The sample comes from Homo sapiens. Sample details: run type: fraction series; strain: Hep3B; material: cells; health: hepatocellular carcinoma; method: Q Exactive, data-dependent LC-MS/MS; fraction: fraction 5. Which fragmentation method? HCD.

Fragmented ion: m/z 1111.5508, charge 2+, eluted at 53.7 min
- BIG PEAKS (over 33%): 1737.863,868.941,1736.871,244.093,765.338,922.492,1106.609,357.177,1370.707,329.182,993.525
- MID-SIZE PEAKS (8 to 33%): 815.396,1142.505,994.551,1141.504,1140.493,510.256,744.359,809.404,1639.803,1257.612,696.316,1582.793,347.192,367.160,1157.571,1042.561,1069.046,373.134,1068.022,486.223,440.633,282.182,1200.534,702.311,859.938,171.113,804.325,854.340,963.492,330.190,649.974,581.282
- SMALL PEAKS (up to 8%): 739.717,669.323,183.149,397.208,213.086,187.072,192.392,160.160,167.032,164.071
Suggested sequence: DAGIEPGPDTYLALLN[Deamidated]AYAEK (0.99)
Mods: deamidation on N16; Share of listed intensity explained: 64%; Source protein: Leucine-rich PPR motif-containing protein, mitochondrial (LRPPRC, P42704); Organism: Homo sapiens; Precursor neutral mass: 2221.087 Da; Order taken from the database: D1-A2, P6-G7, P8-D9, T10-Y11, N16-A17, A19-K21
Interpreted peaks:
  171.113 internal-GI
  187.072 b2
  213.086 internal-PD
  244.093 b3
  329.182 y3-H2O
  347.192 y3
  357.177 b4
  367.160 internal-PGPD
  397.208 internal-GIEP
  486.223 b5
  510.256 y4
  696.316 y6
  809.404 y7
  859.938 y16-H2O++
  868.941 y16++
  922.492 y8
  993.525 y9
  1106.609 y10
  1370.707 y12
  1582.793 y14
  1736.871 y16
  1737.863 y16 isotope